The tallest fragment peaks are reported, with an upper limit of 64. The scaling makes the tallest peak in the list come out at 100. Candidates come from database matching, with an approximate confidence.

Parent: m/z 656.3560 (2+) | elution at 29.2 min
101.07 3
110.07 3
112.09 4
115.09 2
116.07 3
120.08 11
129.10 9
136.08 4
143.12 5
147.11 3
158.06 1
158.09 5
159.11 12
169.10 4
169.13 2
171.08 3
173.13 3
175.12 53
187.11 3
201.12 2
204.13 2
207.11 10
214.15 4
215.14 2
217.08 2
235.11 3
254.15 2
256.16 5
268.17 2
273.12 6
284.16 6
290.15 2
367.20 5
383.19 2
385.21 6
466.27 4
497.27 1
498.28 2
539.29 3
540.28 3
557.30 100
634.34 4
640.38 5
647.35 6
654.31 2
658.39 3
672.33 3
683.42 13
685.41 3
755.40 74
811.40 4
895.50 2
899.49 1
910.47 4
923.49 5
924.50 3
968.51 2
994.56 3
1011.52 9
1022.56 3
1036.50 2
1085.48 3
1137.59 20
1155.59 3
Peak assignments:
| m/z | ion |
|---|---|
| 112.09 | R-NH3 immonium |
| 158.09 | y1-NH3 |
| 169.10 | internal-PA |
| 171.08 | b2 |
| 173.13 | internal-TV-CO |
| 175.12 | y1 |
| 201.12 | internal-TV |
| 215.14 | internal-LT |
| 256.16 | a3 |
| 268.17 | internal-PAV |
| 273.12 | y2-NH3 |
| 284.16 | b3 |
| 290.15 | y2 |
| 367.20 | b4-H2O |
| 383.19 | internal-DPAV |
| 385.21 | b4 |
| 466.27 | b5-H2O |
| 539.29 | y5-H2O |
| 540.28 | y5-NH3 |
| 557.30 | y5 |
| 640.38 | b6 |
| 647.35 | precursor-H2O(2+) |
| 672.33 | y6 |
| 755.40 | b7 |
| 811.40 | y7-NH3 |
| 895.50 | a9 |
| 910.47 | y8-NH3 |
| 923.49 | b9 |
| 1011.52 | y9-NH3 |
| 1022.56 | b10 |
| 1137.59 | b11 |
Ranked matches:
* [+42.0106]-AGLTVRDPAVDR 99%
Modifications: acetylation on the N-terminus | Calculated mass: 1310.6943 Da | Explained intensity: 73% | Source protein: Cleavage stimulation factor subunit 2 (CSTF2, P33240) | Protein positions: 2-13 | Protein's organism: Homo sapiens | Measured neutral mass: 1310.697 Da

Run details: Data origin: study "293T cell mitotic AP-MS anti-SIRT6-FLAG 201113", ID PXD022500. This one is from Homo sapiens. The sample: strain: HEK293T; material: cells; treatment: paclitaxel (mitotic arrest); time: mitosis; medium: DMEM with 10% fetal bovine serum; extract: anti-FLAG immunoprecipitation, in-gel digest. Protein digestion was performed with trypsin. Fragmentation was carried out by HCD, with Q Exactive HF as the instrument.